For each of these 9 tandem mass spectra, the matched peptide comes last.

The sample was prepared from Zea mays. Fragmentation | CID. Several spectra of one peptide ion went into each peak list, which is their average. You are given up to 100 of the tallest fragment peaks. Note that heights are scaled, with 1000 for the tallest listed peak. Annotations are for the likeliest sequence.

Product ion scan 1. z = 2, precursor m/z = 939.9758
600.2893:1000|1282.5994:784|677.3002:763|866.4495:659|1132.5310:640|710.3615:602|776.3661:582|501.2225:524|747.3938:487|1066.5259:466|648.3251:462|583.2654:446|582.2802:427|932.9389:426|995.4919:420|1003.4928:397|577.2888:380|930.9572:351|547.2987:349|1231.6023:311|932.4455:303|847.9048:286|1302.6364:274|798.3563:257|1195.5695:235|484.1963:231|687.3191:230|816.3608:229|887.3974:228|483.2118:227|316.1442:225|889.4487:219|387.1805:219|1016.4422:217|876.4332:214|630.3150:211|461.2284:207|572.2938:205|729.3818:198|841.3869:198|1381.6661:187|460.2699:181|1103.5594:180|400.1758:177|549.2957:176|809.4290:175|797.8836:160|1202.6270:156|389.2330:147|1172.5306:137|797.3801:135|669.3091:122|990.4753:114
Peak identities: {"y4": 461.2284, "y6": 677.3002, "y7": 776.3661, "y8": 889.4487, "y9": 1003.4928, "y10": 1132.5310, "y11": 1231.6023, "y12": 1302.6364, "y15++": 797.3801, "y16++": 847.9048, "b6": 577.2888, "b7": 648.3251, "b8": 747.3938, "b9": 876.4332, "b10": 990.4753, "b11": 1103.5594, "b12": 1202.6270, "y3-NH3": 316.1442, "b7-H2O": 630.3150, "b8-H2O": 729.3818, "a6": 549.2957, "prec-H2O++": 930.9572, "y15++ isotope": 797.8836}
Rank 1: LATSGFAVENIVSEQGEK [near certain, 99%]
Modifications: none | Explained intensity: 42% | Cleavages seen: 10 of 17

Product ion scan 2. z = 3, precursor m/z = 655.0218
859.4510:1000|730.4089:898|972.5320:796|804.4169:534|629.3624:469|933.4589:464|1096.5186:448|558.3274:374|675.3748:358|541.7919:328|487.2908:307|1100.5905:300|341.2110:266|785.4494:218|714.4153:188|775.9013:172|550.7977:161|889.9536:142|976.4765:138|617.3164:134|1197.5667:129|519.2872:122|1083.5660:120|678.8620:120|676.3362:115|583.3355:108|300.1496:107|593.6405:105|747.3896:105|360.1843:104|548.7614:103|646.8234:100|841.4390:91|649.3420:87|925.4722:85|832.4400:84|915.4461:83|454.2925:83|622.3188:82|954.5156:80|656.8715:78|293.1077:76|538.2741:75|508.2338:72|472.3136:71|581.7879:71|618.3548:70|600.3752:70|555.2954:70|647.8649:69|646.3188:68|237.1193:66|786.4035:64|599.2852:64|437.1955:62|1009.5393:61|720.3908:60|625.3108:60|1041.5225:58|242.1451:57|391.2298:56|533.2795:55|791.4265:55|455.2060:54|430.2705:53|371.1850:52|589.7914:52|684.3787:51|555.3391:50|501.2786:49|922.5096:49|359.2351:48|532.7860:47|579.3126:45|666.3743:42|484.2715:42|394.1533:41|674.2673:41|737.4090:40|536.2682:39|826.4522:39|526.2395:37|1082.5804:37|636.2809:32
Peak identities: {"y4": 472.3136, "y5": 600.3752, "y6": 714.4153, "y7": 785.4494, "y8": 922.5096, "y9": 1009.5393, "y11++": 622.3188, "y12++": 678.8620, "y13++": 747.3896, "y14++": 775.9013, "y15++": 832.4400, "y15+++": 555.2954, "y16++": 889.9536, "y16+++": 593.6405, "y17++": 925.4722, "y17+++": 617.3164, "b3": 300.1496, "b7": 720.3908, "b8": 791.4265, "b10": 1041.5225, "b11++": 589.7914, "b12++": 625.3108, "prec-NH3+++": 649.3420}
Rank 1: LADLGHLAYSHANQALLR [near certain, 99%]
Modifications: none | Explained intensity: 18% | Cleavages seen: 14 of 17

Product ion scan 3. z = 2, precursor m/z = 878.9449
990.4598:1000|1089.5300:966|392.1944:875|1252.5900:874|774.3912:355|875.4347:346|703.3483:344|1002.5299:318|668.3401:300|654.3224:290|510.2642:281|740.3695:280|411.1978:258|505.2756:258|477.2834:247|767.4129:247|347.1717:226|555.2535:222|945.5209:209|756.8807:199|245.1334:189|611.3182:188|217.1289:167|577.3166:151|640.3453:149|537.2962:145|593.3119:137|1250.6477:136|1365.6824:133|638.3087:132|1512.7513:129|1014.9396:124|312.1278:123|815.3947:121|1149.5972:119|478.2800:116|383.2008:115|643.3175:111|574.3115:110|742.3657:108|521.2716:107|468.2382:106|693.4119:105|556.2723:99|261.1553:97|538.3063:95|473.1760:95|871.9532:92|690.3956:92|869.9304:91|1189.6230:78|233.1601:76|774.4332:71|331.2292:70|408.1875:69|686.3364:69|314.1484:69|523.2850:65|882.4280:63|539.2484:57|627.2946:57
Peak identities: {"y3": 331.2292, "y5": 574.3115, "y6": 703.3483, "y7": 774.3912, "y8": 875.4347, "y9": 990.4598, "y10": 1089.5300, "y11": 1252.5900, "y12": 1365.6824, "y13": 1512.7513, "y13++": 756.8807, "b2": 245.1334, "b3": 392.1944, "b4": 505.2756, "b5": 668.3401, "b6": 767.4129, "b7": 882.4280, "y6-NH3": 686.3364, "a4": 477.2834, "a5": 640.3453, "prec-H2O++": 869.9304, "FI-CO internal": 233.1601, "FI internal": 261.1553, "FIYV internal": 523.2850, "MFIY internal": 555.2535, "a4 isotope": 478.2800}
Rank 1: IMFIYVDTAEENLAK [near certain, 99%]
Modifications: none | Explained intensity: 61% | Cleavages seen: 10 of 14

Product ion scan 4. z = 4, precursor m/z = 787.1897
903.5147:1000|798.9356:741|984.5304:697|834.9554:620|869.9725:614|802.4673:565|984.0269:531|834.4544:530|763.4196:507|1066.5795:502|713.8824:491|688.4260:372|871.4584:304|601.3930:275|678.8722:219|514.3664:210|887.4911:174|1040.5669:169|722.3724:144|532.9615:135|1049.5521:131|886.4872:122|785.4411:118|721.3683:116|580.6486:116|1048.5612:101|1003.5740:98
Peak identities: {"y4": 514.3664, "y5": 601.3930, "y6": 688.4260, "y7": 802.4673, "y8": 903.5147, "y9": 1066.5795, "b10": 1003.5740, "b15++": 713.8824, "b16++": 763.4196, "b17++": 798.9356, "b17+++": 532.9615, "b18++": 834.4544, "b19++": 869.9725, "b21++": 984.0269, "b22++": 1040.5669, "y7-NH3": 785.4411, "y9-H2O": 1048.5612, "y9-NH3": 1049.5521, "b18++ isotope": 834.9554, "b21++ isotope": 984.5304}
Rank 1: IILAGEHAVVHGSAAVAAAIDLYTNSSLLLR [very likely, 90%]
Modifications: none | Explained intensity: 88% | Cleavages seen: 13 of 30

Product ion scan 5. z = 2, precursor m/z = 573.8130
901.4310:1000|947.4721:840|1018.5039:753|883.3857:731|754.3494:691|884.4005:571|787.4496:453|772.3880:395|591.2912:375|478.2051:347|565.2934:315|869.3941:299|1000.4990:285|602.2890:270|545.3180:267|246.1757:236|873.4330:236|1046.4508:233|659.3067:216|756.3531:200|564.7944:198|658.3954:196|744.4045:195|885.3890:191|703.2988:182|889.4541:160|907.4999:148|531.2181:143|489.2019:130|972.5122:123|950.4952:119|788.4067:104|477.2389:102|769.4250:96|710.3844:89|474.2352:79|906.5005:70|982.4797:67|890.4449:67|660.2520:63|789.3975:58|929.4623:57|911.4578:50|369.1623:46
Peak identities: {"y2": 246.1757, "y5": 545.3180, "y6": 658.3954, "y7": 787.4496, "y8": 947.4721, "y8++": 474.2352, "y9": 1018.5039, "b4": 489.2019, "b5": 602.2890, "b6": 659.3067, "b7": 772.3880, "b8": 901.4310, "b9": 1000.4990, "y7-H2O": 769.4250, "y8-H2O": 929.4623, "b8-NH3": 884.4005, "b9-H2O": 982.4797, "a7": 744.4045, "a8": 873.4330, "a9": 972.5122, "prec-H2O++": 564.7944, "prec-NH3++": 565.2934, "b8-NH3 isotope": 885.3890}
Rank 1: KAC(+57.02)ELGLEVK [near certain, 99%]
Modifications: carbamidomethylation on C3 | Explained intensity: 63% | Cleavages seen: 9 of 9

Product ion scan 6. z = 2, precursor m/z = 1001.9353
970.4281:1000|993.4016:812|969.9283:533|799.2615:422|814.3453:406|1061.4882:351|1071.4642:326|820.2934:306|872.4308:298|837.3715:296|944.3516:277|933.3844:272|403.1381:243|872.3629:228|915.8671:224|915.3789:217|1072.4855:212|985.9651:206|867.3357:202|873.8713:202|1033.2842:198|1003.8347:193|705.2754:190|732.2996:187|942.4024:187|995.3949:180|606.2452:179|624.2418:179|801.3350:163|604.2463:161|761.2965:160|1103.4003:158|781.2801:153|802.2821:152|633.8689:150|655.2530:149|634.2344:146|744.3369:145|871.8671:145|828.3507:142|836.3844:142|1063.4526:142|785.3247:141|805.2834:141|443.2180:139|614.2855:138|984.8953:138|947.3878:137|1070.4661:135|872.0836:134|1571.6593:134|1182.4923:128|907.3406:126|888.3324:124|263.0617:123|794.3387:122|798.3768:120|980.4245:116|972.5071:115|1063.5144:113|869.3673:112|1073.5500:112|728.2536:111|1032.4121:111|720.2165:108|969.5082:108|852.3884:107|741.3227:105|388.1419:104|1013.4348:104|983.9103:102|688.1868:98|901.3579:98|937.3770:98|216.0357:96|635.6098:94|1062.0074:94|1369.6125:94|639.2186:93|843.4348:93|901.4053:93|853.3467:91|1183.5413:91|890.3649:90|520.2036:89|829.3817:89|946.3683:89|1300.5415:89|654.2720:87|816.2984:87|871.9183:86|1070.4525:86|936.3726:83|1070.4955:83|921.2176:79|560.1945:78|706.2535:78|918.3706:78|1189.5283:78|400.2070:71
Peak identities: {"y5": 741.3227, "y6": 828.3507, "y7": 942.4024, "y8": 1013.4348, "y9": 1070.4661, "y10": 1183.5413, "y12": 1369.6125, "y15++": 814.3453, "y16++": 871.8671, "b5": 520.2036, "b6": 634.2344, "b7": 705.2754, "b8": 820.2934, "b9": 933.3844, "y8-H2O": 995.3949, "y17-H2O++": 936.3726, "b8-H2O": 802.2821, "b9-H2O": 915.3789, "a6": 606.2452, "prec-CH4SO++": 969.9283, "prec-NH3++": 993.4016, "SNAD internal": 388.1419, "y16++ isotope": 872.3629, "prec-CH4SO++ isotope": 970.4281}
Rank 1: IM(+15.99)DGSNADIGANSYHMYK [near certain, 99%]
Modifications: oxidation on M2 | Explained intensity: 35% | Cleavages seen: 11 of 17

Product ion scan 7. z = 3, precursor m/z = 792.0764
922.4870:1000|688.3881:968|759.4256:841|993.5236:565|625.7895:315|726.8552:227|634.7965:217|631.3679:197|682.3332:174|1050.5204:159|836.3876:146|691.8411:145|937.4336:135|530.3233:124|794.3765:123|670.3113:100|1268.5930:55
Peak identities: {"y5": 530.3233, "y6": 631.3679, "y7": 688.3881, "y8": 759.4256, "y9": 922.4870, "y10": 993.5236, "b7": 836.3876, "b8": 937.4336, "b9": 1050.5204, "b11": 1268.5930, "b11++": 634.7965, "b13++": 726.8552, "b11-H2O++": 625.7895, "b12-H2O++": 682.3332}
Rank 1: IGKYC(+57.02)DVTLMSLAYAGTGNVLK [very likely, 90%]
Modifications: carbamidomethylation on C5 | Explained intensity: 93% | Cleavages seen: 10 of 21

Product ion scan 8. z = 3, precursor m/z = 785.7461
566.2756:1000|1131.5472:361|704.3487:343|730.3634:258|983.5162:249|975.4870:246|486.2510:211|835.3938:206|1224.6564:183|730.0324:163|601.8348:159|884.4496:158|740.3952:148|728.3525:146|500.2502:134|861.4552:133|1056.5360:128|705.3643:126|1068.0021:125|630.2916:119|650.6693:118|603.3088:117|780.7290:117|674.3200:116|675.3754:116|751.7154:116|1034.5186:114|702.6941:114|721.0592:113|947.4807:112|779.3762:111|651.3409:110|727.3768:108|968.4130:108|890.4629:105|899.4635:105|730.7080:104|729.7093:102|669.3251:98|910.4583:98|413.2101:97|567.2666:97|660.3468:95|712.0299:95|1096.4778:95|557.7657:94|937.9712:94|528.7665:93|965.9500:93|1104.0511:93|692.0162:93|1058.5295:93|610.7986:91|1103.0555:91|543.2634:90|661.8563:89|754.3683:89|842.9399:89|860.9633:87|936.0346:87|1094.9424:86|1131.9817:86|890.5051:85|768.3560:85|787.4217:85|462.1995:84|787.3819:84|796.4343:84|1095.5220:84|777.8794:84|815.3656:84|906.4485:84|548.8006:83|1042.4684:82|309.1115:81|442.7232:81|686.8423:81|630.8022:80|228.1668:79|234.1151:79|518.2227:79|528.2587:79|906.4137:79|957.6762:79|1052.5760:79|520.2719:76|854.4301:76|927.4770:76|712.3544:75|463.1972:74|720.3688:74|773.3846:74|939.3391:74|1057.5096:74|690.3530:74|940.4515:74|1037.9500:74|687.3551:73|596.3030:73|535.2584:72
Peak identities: {"y5": 603.3088, "y6": 704.3487, "y7": 835.3938, "y8": 906.4485, "y9": 1034.5186, "y10": 1131.5472, "y10++": 566.2756, "y11++": 630.2916, "y12++": 686.8423, "b5": 413.2101, "b7": 674.3200, "b9": 884.4496, "b10": 983.5162, "b12": 1224.6564, "y10-NH3++": 557.7657, "y13-H2O++": 727.3768, "b6-NH3": 543.2634, "y11++ isotope": 630.8022, "y12++ isotope": 687.3551, "y6 isotope": 705.3643}
Rank 1: GVAGQFNPLVIQPQAMTQQATR [near certain, 99%]
Modifications: none | Explained intensity: 32% | Cleavages seen: 11 of 21

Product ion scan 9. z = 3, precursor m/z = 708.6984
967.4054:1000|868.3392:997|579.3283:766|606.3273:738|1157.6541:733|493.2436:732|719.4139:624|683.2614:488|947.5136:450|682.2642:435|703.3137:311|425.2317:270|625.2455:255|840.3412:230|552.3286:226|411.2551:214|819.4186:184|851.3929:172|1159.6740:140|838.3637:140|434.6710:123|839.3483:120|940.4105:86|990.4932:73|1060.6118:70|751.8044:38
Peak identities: {"y4": 493.2436, "y5": 606.3273, "y6": 719.4139, "y8": 947.5136, "y9": 1060.6118, "y10": 1157.6541, "y10++": 579.3283, "b5": 625.2455, "b6": 682.2642, "b7": 868.3392, "b7++": 434.6710, "b8": 967.4054, "a7": 840.3412, "VPID internal": 425.2317, "PIDLI internal": 552.3286}
Rank 1: HMNNQGWVPIDLILGFNR [near certain, 99%]
Modifications: none | Explained intensity: 80% | Cleavages seen: 9 of 17